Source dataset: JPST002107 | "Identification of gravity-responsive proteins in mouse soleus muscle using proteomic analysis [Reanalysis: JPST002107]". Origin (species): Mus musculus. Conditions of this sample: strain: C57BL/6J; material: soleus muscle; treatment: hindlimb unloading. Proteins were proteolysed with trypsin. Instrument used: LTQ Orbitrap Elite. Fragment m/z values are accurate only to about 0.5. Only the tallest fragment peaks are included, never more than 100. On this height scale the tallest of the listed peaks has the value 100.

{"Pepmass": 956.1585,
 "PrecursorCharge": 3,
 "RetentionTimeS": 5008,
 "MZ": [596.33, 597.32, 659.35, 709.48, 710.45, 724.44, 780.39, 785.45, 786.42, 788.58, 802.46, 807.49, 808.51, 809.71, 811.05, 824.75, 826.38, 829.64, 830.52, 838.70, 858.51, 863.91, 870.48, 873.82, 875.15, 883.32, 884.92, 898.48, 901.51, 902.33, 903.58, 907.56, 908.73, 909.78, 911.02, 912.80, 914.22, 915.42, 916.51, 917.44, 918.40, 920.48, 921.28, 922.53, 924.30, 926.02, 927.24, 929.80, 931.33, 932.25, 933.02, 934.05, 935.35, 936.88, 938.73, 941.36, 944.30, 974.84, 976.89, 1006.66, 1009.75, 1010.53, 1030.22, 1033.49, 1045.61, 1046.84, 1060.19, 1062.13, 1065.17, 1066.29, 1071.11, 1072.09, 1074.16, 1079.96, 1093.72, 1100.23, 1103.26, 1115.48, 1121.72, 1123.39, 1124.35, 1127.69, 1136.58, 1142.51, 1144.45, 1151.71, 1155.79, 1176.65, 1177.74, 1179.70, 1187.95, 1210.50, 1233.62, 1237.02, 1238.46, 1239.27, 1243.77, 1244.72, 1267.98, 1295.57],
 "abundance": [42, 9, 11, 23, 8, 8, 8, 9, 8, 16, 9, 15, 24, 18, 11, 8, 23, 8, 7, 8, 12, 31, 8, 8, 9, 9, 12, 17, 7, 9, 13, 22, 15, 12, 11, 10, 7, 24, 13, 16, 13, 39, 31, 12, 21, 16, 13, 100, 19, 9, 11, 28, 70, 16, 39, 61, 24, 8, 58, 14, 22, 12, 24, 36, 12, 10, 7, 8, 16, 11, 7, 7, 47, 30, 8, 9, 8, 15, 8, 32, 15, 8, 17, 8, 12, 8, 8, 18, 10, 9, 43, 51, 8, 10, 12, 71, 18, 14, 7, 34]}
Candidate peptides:
- [+57.0215]-GYLGPEQLPDC[+57.0215]LKGC[+57.0215]DVVVIPAGVPR | 0.25
- GYLGPE[+57.0215]QLPDC[+57.0215]LKGC[+57.0215]DVVVIPAGVPR | 0.05
Positional isomers that this scan does not fully resolve.
Neutral mass: 2865.454 Da
Peak annotations (best match): 596.33 = y6, 709.48 = y7, 808.51 = y8, 907.56 = y9, 1006.66 = y10, 1121.72 = y11, 870.48 = y16²⁺, 976.89 = y18²⁺, 1033.49 = y19²⁺, 1210.50 = y22²⁺, 1295.57 = y24²⁺, 863.91 = y24³⁺, 802.46 = b7, 915.42 = b8, 1030.22 = b18²⁺, 597.32 = y6 M+1, 710.45 = y7 M+1, 908.73 = y9 M+1, 916.51 = b8 M+1